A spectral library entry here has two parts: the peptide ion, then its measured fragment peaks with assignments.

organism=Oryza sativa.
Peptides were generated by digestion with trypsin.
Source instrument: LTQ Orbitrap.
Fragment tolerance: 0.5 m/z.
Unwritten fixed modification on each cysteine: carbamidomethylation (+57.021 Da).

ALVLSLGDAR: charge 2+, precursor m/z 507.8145
mz=185.08, rel=102, ion=b2 / mz=201.17, rel=56 / mz=226.10, rel=73 / mz=233.16, rel=76 / mz=246.24, rel=65, ion=y2
mz=310.30, rel=68 / mz=351.00, rel=56 / mz=360.66, rel=99 / mz=361.34, rel=191, ion=y3 / mz=369.11, rel=83, ion=a4
mz=382.25, rel=57 / mz=394.84, rel=91 / mz=397.18, rel=141, ion=b4 / mz=402.33, rel=79 / mz=404.06, rel=66
mz=415.63, rel=76 / mz=418.19, rel=604, ion=y4 / mz=425.74, rel=162 / mz=430.36, rel=83 / mz=436.29, rel=67
mz=440.66, rel=231 / mz=447.22, rel=99 / mz=450.56, rel=72 / mz=459.77, rel=81 / mz=466.17, rel=73, ion=b5-H2O
mz=468.70, rel=57 / mz=472.15, rel=60 / mz=473.28, rel=49 / mz=474.14, rel=50 / mz=480.62, rel=57
mz=484.18, rel=114, ion=b5 / mz=489.24, rel=291 / mz=490.32, rel=175 / mz=491.43, rel=62 / mz=498.17, rel=90
mz=498.85, rel=181, ion=prec-H2O++ / mz=530.77, rel=81 / mz=531.44, rel=140, ion=y5 / mz=546.33, rel=234 / mz=569.25, rel=50
mz=579.09, rel=251 / mz=597.29, rel=268, ion=b6 / mz=602.79, rel=145 / mz=606.03, rel=81 / mz=617.03, rel=61
mz=618.32, rel=582, ion=y6 / mz=636.25, rel=62, ion=b7-H2O / mz=638.84, rel=126 / mz=639.73, rel=82 / mz=643.35, rel=99
mz=646.13, rel=58 / mz=654.36, rel=73, ion=b7 / mz=660.34, rel=1000 / mz=661.14, rel=223 / mz=673.30, rel=53
mz=679.48, rel=51 / mz=687.89, rel=65 / mz=712.86, rel=79 / mz=731.46, rel=335, ion=y7 / mz=752.90, rel=75
mz=788.41, rel=440 / mz=789.40, rel=60 / mz=830.36, rel=135, ion=y8 / mz=859.57, rel=49
Assignment confidence: confident

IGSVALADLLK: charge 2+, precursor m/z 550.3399
mz=225.37, rel=64 / mz=233.19, rel=68 / mz=240.19, rel=84, ion=b3-H2O / mz=260.25, rel=85, ion=y2 / mz=261.14, rel=89
mz=262.00, rel=53 / mz=310.99, rel=85 / mz=329.12, rel=57, ion=a4 / mz=339.19, rel=97, ion=b4-H2O / mz=347.24, rel=52
mz=373.13, rel=97, ion=y3 / mz=407.51, rel=64 / mz=410.19, rel=203, ion=b5-H2O / mz=421.28, rel=64 / mz=428.14, rel=107, ion=b5
mz=436.62, rel=63 / mz=437.27, rel=78 / mz=448.19, rel=170 / mz=456.59, rel=1000 / mz=485.68, rel=49
mz=488.34, rel=147, ion=y4 / mz=491.31, rel=63 / mz=492.36, rel=64 / mz=493.51, rel=74 / mz=507.49, rel=52
mz=516.81, rel=81 / mz=522.19, rel=83 / mz=523.33, rel=183, ion=b6-H2O / mz=532.18, rel=161 / mz=533.37, rel=91
mz=535.79, rel=59 / mz=541.35, rel=556 / mz=542.17, rel=53 / mz=559.46, rel=67, ion=y5 / mz=565.36, rel=95
mz=586.34, rel=52 / mz=594.24, rel=86, ion=b7-H2O / mz=595.32, rel=49 / mz=612.70, rel=108 / mz=652.31, rel=69
mz=670.98, rel=83 / mz=672.43, rel=537, ion=y6 / mz=673.55, rel=229, ion=y6 M+1 / mz=679.78, rel=93 / mz=691.41, rel=110
mz=743.41, rel=758, ion=y7 / mz=744.51, rel=292, ion=y7 M+1 / mz=752.16, rel=59 / mz=802.88, rel=95 / mz=803.49, rel=141
mz=822.30, rel=77 / mz=838.35, rel=272 / mz=839.39, rel=388 / mz=840.40, rel=138 / mz=842.57, rel=137, ion=y8
mz=843.38, rel=55, ion=y8 M+1 / mz=929.65, rel=168, ion=y9 / mz=930.64, rel=68, ion=y9 M+1 / mz=935.19, rel=49 / mz=936.28, rel=60
mz=953.47, rel=144, ion=b10 / mz=954.35, rel=82, ion=b10 M+1 / mz=987.13, rel=85 / mz=987.75, rel=68
Assignment confidence: confident

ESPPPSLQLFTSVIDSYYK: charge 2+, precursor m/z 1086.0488
mz=675.43, rel=15 / mz=788.34, rel=16, ion=y6 / mz=880.76, rel=15 / mz=887.46, rel=12, ion=y7 / mz=929.70, rel=34, ion=y16++
mz=931.54, rel=18 / mz=969.30, rel=26 / mz=974.46, rel=24, ion=y8 / mz=978.23, rel=1000, ion=y17++ / mz=979.48, rel=13
mz=1067.80, rel=17 / mz=1068.66, rel=23, ion=a10 / mz=1075.34, rel=10 / mz=1174.51, rel=12 / mz=1222.49, rel=26, ion=y10
mz=1224.82, rel=21 / mz=1281.06, rel=11 / mz=1335.52, rel=14 / mz=1336.47, rel=13 / mz=1463.64, rel=32, ion=y12
mz=1464.31, rel=10
Assignment confidence: confident

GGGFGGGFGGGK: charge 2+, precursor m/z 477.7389
mz=171.14, rel=42 / mz=172.10, rel=21 / mz=177.14, rel=16 / mz=217.09, rel=30 / mz=239.02, rel=23
mz=261.21, rel=30, ion=y3 / mz=273.42, rel=21 / mz=274.18, rel=24 / mz=291.12, rel=300, ion=a4 / mz=318.23, rel=93, ion=y4
mz=319.16, rel=167, ion=b4 / mz=348.21, rel=98, ion=a5 / mz=358.27, rel=15 / mz=376.12, rel=115, ion=b5 / mz=383.78, rel=28
mz=392.02, rel=224 / mz=392.82, rel=26 / mz=411.83, rel=16 / mz=415.19, rel=88, ion=b6-H2O / mz=419.15, rel=23
mz=420.76, rel=135, ion=y10++ / mz=428.33, rel=28 / mz=433.25, rel=30, ion=b6 / mz=442.26, rel=19 / mz=449.32, rel=25
mz=450.55, rel=22 / mz=451.31, rel=26 / mz=456.35, rel=29 / mz=459.26, rel=31 / mz=460.27, rel=99
mz=461.39, rel=29 / mz=465.12, rel=24, ion=y5 / mz=465.83, rel=83 / mz=468.28, rel=210 / mz=468.91, rel=305, ion=prec-H2O++
mz=493.96, rel=18 / mz=521.82, rel=42 / mz=522.44, rel=110, ion=y6 / mz=579.30, rel=283, ion=y7 / mz=580.29, rel=23, ion=y7 M+1
mz=582.25, rel=25 / mz=586.45, rel=16 / mz=594.15, rel=20 / mz=599.87, rel=25 / mz=601.57, rel=23
mz=619.20, rel=76 / mz=636.31, rel=1000, ion=y8 / mz=637.39, rel=106 / mz=659.58, rel=19 / mz=669.29, rel=92
mz=670.28, rel=51 / mz=676.35, rel=34, ion=b9-H2O / mz=694.16, rel=17 / mz=703.52, rel=16 / mz=727.40, rel=20
mz=733.44, rel=26, ion=b10-H2O / mz=782.25, rel=157 / mz=783.28, rel=144 / mz=784.36, rel=39 / mz=790.27, rel=17
mz=806.07, rel=27 / mz=807.25, rel=28 / mz=808.29, rel=24 / mz=840.51, rel=19
Assignment confidence: confident

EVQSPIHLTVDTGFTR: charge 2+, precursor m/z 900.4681
mz=426.38, rel=73 / mz=480.21, rel=72, ion=y4 / mz=564.53, rel=47 / mz=574.09, rel=67 / mz=581.33, rel=1000, ion=y5
mz=582.33, rel=130, ion=y5 M+1 / mz=636.41, rel=47, ion=b6-H2O / mz=678.99, rel=206, ion=y12++ / mz=696.44, rel=101, ion=y6 / mz=713.84, rel=76
mz=722.68, rel=174, ion=y13++ / mz=723.62, rel=70 / mz=729.55, rel=49 / mz=760.79, rel=48 / mz=761.49, rel=118
mz=769.76, rel=140 / mz=770.48, rel=90 / mz=773.29, rel=86, ion=b7-H2O / mz=774.33, rel=71 / mz=777.92, rel=170
mz=786.65, rel=57 / mz=791.31, rel=88, ion=b7 / mz=795.44, rel=123, ion=y7 / mz=800.15, rel=49 / mz=827.41, rel=75
mz=835.86, rel=97, ion=y15++ / mz=836.55, rel=51 / mz=850.90, rel=46 / mz=869.08, rel=59 / mz=870.07, rel=46
mz=873.77, rel=59 / mz=876.42, rel=52, ion=a8 / mz=877.72, rel=54 / mz=878.66, rel=65 / mz=879.69, rel=47
mz=882.39, rel=505 / mz=883.14, rel=444 / mz=885.53, rel=59 / mz=886.49, rel=92, ion=b8-H2O / mz=988.75, rel=144
mz=999.73, rel=82 / mz=1009.47, rel=259, ion=y9 / mz=1010.44, rel=74, ion=y9 M+1 / mz=1051.51, rel=87 / mz=1070.42, rel=54
mz=1071.68, rel=59 / mz=1085.67, rel=58 / mz=1086.54, rel=66, ion=b10-H2O / mz=1101.00, rel=47 / mz=1107.70, rel=70
mz=1146.52, rel=248, ion=y10 / mz=1147.64, rel=107, ion=y10 M+1 / mz=1156.82, rel=56 / mz=1163.99, rel=90 / mz=1165.94, rel=66
mz=1201.54, rel=317, ion=b11-H2O / mz=1202.70, rel=134, ion=b11-H2O M+1 / mz=1219.56, rel=448, ion=b11 / mz=1220.65, rel=94, ion=b11 M+1 / mz=1272.68, rel=97
mz=1356.68, rel=197, ion=y12 / mz=1357.76, rel=84, ion=y12 M+1 / mz=1401.68, rel=50 / mz=1443.76, rel=79, ion=y13
Assignment confidence: confident